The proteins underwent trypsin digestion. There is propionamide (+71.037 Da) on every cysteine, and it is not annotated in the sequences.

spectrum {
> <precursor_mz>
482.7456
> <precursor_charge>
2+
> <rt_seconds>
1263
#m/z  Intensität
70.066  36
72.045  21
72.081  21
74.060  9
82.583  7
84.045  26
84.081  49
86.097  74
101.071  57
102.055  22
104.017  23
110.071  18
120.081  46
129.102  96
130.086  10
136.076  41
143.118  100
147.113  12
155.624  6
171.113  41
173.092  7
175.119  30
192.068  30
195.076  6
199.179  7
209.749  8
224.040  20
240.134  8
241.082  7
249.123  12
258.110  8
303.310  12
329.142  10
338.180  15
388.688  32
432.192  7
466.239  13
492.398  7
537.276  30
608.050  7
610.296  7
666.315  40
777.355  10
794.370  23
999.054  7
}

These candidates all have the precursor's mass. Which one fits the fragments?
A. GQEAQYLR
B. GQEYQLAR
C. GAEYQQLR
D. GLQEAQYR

Final answer: D, GLQEAQYR.

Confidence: 0.99
Explained peaks:
84.045 → imm E-H2O
86.097 → imm L/I
101.071 → imm Q
102.055 → imm E
136.076 → imm Y
143.118 → a2
171.113 → b2
175.119 → y1
329.142 → internal QEA
338.180 → y2
388.688 → y6-H2O++
466.239 → y3
537.276 → y4
666.315 → y5
777.355 → y6-NH3
794.370 → y6